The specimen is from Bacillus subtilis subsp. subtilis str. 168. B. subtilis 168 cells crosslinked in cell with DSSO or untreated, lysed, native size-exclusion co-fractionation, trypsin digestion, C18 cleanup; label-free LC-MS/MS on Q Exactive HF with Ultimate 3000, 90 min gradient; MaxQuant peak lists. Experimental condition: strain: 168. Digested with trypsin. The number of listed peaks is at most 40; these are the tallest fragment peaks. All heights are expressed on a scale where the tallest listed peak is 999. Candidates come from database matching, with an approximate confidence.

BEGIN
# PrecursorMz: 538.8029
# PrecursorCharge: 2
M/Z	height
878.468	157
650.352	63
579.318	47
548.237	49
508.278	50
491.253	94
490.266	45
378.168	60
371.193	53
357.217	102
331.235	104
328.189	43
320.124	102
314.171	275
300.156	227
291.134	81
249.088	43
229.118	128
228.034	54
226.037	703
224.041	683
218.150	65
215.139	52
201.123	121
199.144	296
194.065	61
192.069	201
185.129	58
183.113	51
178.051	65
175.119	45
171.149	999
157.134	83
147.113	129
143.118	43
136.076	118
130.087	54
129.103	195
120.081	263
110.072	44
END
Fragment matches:
y1: 147.113
y4: 508.278
y5: 579.318
y6: 650.352
b3: 314.171
y1-H2O: 129.103
y1-NH3: 130.087
y4-H2O: 490.266
y4-NH3: 491.253
imm F: 120.081
Candidate: EALLAAFDVK, probability 99%
Formula: C50H81N11O15; Calculated mass: 1075.5914 Da; Error: -0.1 ppm; Share of listed intensity explained: 20%; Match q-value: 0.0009; Observed mass: 1075.591 Da; Residues whose order the peaks leave open: E1-L3, F7-V9